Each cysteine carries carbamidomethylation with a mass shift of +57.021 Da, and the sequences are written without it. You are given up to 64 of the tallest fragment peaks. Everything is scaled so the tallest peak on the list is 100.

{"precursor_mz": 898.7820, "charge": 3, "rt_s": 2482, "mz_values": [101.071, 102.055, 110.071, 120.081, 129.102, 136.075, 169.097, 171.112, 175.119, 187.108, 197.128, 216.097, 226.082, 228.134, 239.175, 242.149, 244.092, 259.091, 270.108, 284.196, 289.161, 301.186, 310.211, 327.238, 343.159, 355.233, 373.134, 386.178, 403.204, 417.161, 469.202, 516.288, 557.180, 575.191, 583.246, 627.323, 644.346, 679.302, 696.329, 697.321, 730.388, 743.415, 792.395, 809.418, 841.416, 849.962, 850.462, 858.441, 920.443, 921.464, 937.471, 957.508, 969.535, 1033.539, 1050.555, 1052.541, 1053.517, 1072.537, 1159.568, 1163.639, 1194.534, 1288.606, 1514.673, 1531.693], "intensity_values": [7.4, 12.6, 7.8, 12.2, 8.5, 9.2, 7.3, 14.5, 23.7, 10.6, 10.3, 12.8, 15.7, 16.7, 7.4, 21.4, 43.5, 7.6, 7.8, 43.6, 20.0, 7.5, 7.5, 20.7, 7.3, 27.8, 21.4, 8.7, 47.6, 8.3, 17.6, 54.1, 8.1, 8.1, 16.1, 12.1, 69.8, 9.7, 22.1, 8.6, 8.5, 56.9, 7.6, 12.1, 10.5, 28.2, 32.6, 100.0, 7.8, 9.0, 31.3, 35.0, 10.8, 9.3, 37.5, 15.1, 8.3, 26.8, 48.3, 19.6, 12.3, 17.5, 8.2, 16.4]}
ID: IGLAPAGGADNLINEESDVDVQLNNR
Confidence in the match: confident, 99%
Mods: none; Formula: C112H184N34O43; Theoretical neutral mass: 2693.3257 Da; Intensity explained: 75%; Protein's organism: Homo sapiens; Order taken from the database: I1-G2, P5-N11, N14-E15
Identified fragments:
imm(Q) 101.071
imm(E) 102.055
AP internal 169.097
b2 171.112
y1 175.119
NE-CO internal 216.097
NE-H2O internal 226.082
NL internal 228.134
QL internal 242.149
NE internal 244.092
EE internal 259.091
b3 284.196
y2 289.161
a4 327.238
DNL internal 343.159
b4 355.233
NEE internal 373.134
y3-NH3 386.178
y3 403.204
SDVD internal 417.161
PAGGAD internal 469.202
y4 516.288
y5-NH3 627.323
y5 644.346
y6 743.415
y7-NH3 841.416
y7 858.441
b11-NH3 920.443
b11 937.471
y8 957.508
b12 1050.555
y9 1072.537
y10 1159.568
b13 1163.639
y11 1288.606
y13-NH3 1514.673
y13 1531.693

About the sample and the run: The sample originates from Homo sapiens. The sample: run type: fraction series; strain: MHCC97H; material: cells; health: hepatocellular carcinoma; method: Q Exactive, data-dependent LC-MS/MS. Fragmentation technique: HCD.